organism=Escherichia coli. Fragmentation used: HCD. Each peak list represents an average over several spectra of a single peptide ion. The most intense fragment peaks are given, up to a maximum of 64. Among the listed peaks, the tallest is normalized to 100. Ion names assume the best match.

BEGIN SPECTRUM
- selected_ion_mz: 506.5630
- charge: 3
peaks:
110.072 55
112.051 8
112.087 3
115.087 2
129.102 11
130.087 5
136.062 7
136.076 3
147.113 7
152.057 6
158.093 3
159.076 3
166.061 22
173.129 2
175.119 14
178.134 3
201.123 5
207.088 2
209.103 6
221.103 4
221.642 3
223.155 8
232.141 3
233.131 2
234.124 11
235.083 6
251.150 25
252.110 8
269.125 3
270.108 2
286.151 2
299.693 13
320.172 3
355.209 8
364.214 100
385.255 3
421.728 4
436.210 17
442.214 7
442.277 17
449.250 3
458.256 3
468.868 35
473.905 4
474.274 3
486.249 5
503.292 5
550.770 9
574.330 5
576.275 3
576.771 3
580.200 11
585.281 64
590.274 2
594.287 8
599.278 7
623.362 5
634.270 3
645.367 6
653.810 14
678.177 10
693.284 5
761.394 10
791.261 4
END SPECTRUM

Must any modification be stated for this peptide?
Yes. Present: phosphorylation on H2.

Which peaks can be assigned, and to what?
110.072 is H immonium, 112.087 is R-NH3 immonium, 158.093 is y1-NH3, 166.061 is b2++, 175.119 is y1, 221.642 is y4++, 232.141 is y2, 286.151 is int. ER, 299.693 is y5++, 355.209 is y6-H2O++, 364.214 is y6++, 421.728 is y7++, 442.277 is y4, 468.868 is y11+++, 473.905 is p-H3PO4+++, 486.249 is y8++, 550.770 is y9++, 585.281 is y10-H2O++, 594.287 is y10++, 791.261 is b6

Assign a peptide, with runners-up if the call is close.
1) IH[Phospho]SEEDERPIGR: confident, 99%